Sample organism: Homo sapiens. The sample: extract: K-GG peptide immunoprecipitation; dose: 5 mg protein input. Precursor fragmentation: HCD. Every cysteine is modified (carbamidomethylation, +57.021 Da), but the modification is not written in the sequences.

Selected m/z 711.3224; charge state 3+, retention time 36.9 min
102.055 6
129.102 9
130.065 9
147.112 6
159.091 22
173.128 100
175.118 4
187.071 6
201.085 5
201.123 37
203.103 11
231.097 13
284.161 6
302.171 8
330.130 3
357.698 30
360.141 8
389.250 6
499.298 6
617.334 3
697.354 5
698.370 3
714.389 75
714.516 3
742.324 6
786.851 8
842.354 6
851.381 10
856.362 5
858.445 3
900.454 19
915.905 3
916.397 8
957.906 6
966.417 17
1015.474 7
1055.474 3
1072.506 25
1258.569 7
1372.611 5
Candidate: SLTEEAENWGDGEPNNKKN
P(correct): 99%
Mods: none
Precursor error: -0.0 ppm
Intensity explained: 89%
Bonds covered: 12 of 18
Source protein: L-selectin (SELL, P14151)
Position in protein: 106-124
Marked peaks: 173.128 [a2]; 714.389 [y6]; 201.123 [b2]; 357.698 [y6++]; 1072.506 [y10]; 159.091 [W immonium]; 900.454 [y8]; 966.417 [y17++]; 231.097 [int(TE)]; 203.103 [int(TE-CO)]; 851.381 [y15++]; 360.141 [int(TEE)]; 786.851 [y14++]; 302.171 [b3]; 1015.474 [y9]; 1258.569 [y11]; 102.055 [E immonium]; 742.324 [b7-H2O]; 957.906 [y17-NH3++]; 284.161 [b3-H2O]; 187.071 [int(GE)]; 389.250 [y3]; 856.362 [b8-H2O]; 201.085 [int(EA)]; 1372.611 [y12]; 697.354 [y6-NH3]; 330.130 [int(EEA)]; 1055.474 [y10-NH3]; 915.905 [y16++]; 617.334 [y5]